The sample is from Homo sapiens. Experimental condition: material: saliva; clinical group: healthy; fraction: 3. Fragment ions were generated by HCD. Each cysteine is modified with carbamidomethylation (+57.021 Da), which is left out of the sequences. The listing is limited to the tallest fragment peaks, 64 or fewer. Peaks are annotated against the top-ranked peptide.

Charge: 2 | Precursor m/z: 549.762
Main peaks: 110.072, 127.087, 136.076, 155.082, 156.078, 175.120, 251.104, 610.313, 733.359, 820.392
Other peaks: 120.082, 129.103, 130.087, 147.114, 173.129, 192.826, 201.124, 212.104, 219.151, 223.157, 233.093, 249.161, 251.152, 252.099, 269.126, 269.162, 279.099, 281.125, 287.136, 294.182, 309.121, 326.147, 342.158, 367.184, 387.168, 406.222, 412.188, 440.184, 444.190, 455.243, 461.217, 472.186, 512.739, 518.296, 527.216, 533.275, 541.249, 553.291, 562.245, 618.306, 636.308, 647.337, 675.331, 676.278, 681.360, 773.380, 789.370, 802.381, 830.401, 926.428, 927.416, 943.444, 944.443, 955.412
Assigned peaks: y1 +H (156.08), y2 +L (269.16), y3 +H (406.22), y4 +F (553.29), y5 +G (610.31), y6 +Y (773.38), y7 +G (830.40), y8 +N (944.44), b2 +GP (155.08), b3 +N (269.13), b4 +G (326.15), b9 (943.44), y2-H2O (251.15), y8-NH3 (927.42), y9-NH3++ (512.74), b3-NH3 (252.10), b4-NH3 (309.12), b5-NH3 (472.19), b7-NH3 (676.28), b9-NH3 (926.43), a2 (127.09), precursor-NH3++ (541.25), PN internal (212.10), GFH internal (342.16), GFHL internal (455.24), H immonium (110.07), F immonium (120.08), Y immonium (136.08)
Assignment: GPNGYGFHLH (confidence 0.99)
PTMs: none | Calculated mass: 1097.5043 Da | Bond coverage: 8 of 9 | Protein match: Na(+)/H(+) exchange regulatory cofactor NHE-RF1 (NHERF1, O14745) | Position in protein: 20-29 | Protein's organism: Homo sapiens